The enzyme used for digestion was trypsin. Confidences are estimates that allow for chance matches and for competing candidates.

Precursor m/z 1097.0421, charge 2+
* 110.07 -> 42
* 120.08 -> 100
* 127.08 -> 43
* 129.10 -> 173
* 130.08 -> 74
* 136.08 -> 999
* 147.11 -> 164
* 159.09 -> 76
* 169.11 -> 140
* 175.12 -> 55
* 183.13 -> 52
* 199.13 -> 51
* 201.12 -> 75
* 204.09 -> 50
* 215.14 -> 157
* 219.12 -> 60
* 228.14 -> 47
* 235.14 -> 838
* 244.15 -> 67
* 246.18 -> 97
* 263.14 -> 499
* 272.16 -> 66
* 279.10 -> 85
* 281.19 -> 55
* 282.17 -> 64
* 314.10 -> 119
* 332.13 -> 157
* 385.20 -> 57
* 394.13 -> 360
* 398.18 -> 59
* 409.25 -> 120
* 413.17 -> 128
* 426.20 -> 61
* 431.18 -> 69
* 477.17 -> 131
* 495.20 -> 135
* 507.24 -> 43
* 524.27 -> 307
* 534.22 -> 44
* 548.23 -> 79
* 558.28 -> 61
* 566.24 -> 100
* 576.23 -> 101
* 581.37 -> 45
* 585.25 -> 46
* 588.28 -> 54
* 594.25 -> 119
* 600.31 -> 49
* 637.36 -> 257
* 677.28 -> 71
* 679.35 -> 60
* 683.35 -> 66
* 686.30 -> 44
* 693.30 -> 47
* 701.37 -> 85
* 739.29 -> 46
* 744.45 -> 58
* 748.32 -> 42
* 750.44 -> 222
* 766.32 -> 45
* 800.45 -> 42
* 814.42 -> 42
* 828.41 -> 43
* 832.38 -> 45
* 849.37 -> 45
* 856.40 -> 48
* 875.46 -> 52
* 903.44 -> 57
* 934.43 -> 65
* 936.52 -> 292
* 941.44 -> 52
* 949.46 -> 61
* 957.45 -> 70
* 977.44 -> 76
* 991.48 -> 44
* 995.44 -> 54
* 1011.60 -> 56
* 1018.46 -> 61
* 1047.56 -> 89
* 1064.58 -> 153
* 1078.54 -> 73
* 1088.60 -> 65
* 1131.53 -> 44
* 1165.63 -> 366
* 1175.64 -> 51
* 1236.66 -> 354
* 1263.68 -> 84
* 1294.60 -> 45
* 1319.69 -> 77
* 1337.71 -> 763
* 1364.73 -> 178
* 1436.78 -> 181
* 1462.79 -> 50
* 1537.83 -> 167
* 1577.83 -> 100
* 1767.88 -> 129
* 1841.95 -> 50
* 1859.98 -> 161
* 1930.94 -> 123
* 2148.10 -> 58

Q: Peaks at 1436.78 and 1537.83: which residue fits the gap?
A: The step is 101.05; threonine (T) has residue mass 101.05 and matches it.

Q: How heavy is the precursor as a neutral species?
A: 2192.070 Da, calculated as (m/z − 1.00728) × 2.

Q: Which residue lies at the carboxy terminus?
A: It is lysine (K).

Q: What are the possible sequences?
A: YVYN(deam)DTVTATQWLIDYVK, 98%

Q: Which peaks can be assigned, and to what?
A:
409.25,y3
524.27,y4
637.36,y5
750.44,y6
936.52,y7
1064.58,y8
1165.63,y9
1236.66,y10
1337.71,y11
1436.78,y12
1537.83,y13
1767.88,y15
1930.94,y16
263.14,b2
426.20,b3
507.24,y4-NH3
1047.56,y8-NH3
739.29,b6-H2O
235.14,a2
201.12,internal TV
272.16,internal VTA
431.18,internal N(deam)DTV
136.08,immonium Y
159.09,immonium W

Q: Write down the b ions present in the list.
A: b2 and b3.

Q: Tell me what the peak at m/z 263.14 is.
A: The identity of the m/z 263.14 peak is b2: the first 2 residues (YV), charge 1+.

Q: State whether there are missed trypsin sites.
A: No missed sites.